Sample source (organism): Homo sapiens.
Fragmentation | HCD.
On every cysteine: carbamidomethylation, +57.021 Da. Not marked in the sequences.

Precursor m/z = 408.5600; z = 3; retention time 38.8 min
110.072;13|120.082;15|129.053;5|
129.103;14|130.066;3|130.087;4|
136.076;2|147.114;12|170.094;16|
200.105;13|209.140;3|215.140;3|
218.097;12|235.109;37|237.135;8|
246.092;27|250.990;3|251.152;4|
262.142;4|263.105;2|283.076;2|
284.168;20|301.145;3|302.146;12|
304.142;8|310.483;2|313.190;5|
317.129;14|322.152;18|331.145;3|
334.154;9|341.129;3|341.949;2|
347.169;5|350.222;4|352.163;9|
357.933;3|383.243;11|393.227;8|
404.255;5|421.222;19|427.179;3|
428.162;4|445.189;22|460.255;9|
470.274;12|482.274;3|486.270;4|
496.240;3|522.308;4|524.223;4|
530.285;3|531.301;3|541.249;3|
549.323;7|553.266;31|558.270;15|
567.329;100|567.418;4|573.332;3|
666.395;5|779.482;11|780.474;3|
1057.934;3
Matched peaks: 147.114 [y1 +K] | 383.243 [y3 +HV] | 470.274 [y4 +S] | 567.329 [y5 +P] | 284.168 [y5++] | 666.395 [y6 +V] | 779.482 [y7 +L] | 246.092 [b2 +NM] | 317.129 [b3 +A] | 445.189 [b4 +Q] | 558.270 [b5 +L] | 129.103 [y1-H2O] | 130.087 [y1-NH3] | 549.323 [y5-H2O] | 427.179 [b4-H2O] | 428.162 [b4-NH3] | 541.249 [b5-NH3] | 218.097 [a2] | 200.105 [internal AQ] | 209.140 [internal HV-CO] | 237.135 [internal HV] | 304.142 [internal PSH-H2O] | 313.190 [internal AQL] | 322.152 [internal PSH] | 331.145 [internal MAQ] | 421.222 [internal VPSH] | 110.072 [immonium H]
Proposed peptide: NMAQLVPSHVK
Estimated probability: 99%
Modified residues: none
Explained intensity: 62%
Protein's organism: Homo sapiens